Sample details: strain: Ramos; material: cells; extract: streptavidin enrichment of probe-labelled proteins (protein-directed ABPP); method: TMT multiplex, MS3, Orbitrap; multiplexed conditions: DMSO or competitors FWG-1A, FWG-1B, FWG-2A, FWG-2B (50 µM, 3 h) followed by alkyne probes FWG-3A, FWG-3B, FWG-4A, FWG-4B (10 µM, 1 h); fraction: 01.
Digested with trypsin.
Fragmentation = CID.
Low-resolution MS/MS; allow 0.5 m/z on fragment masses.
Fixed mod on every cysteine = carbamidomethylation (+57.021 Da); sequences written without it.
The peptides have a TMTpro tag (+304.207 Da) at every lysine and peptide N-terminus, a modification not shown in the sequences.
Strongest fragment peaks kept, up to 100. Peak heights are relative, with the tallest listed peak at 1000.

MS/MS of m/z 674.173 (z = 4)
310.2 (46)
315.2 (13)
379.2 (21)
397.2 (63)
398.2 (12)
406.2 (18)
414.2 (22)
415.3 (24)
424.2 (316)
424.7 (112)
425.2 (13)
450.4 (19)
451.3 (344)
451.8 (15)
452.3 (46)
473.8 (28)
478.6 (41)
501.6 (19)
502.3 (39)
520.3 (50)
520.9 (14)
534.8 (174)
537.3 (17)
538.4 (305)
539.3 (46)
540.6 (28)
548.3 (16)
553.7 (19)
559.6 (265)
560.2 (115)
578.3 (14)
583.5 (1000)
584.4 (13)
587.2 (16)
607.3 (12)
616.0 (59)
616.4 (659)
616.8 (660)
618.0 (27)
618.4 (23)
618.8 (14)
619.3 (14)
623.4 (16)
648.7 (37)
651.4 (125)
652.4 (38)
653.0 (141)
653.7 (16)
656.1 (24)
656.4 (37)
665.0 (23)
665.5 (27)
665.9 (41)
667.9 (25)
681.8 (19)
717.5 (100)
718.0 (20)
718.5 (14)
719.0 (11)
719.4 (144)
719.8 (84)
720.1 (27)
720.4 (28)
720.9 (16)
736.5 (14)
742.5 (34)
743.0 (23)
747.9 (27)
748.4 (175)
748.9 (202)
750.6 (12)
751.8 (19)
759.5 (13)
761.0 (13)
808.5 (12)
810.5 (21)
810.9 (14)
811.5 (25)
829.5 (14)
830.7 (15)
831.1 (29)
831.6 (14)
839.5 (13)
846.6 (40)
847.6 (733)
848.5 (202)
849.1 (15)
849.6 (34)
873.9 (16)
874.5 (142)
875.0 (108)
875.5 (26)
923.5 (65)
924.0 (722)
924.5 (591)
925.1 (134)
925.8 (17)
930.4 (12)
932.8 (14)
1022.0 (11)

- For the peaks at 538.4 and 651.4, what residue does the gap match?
  Peak-to-peak difference 113.0; matches leucine or isoleucine (L/I), residue mass 113.1.

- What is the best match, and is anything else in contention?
  QSSKPVVVSVGAVPVLSK (prob. 99%)

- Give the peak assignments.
  m/z 847.6: y5+
m/z 924.0: b13++
m/z 451.3: y1+
m/z 424.2: y5++
m/z 538.4: y2+
m/z 848.5: y5+ isotope
m/z 874.5: b12++
m/z 651.4: y3+
m/z 717.5: b8++
m/z 539.3: y2+ isotope
m/z 502.3: b2-H2O+
m/z 652.4: y3+ isotope

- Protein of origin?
  Selenocysteine insertion sequence-binding protein 2 (SECISBP2, Q96T21), residues 470 to 487.

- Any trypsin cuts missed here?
  Missed cleavages: none.

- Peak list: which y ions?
  y1, y2, y3 and y5.